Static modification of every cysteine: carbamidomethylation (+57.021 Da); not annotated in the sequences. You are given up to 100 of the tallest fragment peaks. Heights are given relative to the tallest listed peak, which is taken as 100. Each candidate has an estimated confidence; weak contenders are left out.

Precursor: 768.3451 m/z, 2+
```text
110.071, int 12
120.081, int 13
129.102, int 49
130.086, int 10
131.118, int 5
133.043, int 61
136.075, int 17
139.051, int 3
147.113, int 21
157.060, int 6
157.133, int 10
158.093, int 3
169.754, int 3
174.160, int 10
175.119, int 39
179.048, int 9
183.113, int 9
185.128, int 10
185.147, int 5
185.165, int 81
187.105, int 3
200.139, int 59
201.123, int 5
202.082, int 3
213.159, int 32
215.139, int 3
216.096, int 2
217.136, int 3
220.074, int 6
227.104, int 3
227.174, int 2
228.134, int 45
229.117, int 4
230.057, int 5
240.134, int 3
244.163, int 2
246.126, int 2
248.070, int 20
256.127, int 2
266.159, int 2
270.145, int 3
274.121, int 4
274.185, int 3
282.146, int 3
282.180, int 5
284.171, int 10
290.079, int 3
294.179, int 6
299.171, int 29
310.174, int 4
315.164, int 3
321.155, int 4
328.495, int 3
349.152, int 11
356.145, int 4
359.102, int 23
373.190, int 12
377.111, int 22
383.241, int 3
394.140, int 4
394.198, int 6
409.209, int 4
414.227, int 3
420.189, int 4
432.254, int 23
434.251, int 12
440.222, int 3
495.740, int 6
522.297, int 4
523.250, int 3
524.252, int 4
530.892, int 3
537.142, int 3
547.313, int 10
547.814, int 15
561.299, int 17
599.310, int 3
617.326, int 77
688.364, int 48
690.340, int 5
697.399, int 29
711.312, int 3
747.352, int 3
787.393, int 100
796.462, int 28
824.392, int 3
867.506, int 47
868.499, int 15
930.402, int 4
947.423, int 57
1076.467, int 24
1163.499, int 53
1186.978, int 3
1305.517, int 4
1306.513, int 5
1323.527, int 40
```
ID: VICSECPEESAVR
Posterior probability: 0.99
Other contenders: none close
Modified residues: only the fixed ones; Monoisotopic mass: 1534.6756 Da; Error: +0.0 ppm; Cleavages seen: 10 of 12; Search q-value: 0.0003
Peak identities: immonium C(cam) (133.043), y1-NH3+ (158.093), y1+ (175.119), a2+ (185.165), b2+ (213.159), y2+ (274.185), int PEE (356.145), int CSE-H2O (359.102), b3+ (373.190), int CSE (377.111), y7++ (394.198), y4+ (432.254), int CSEC (537.142), y5+ (561.299), y6+ (690.340), y7+ (787.393), y8-NH3+ (930.402), y8+ (947.423), y9+ (1076.467), y10+ (1163.499), y11-H2O+ (1305.517), y11-NH3+ (1306.513), y11+ (1323.527)

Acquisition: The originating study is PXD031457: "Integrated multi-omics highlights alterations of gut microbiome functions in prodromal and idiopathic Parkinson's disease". Sample conditions: organism: human gut metagenome; material: feces. For digestion, trypsin was used. Recorded on Q Exactive HF.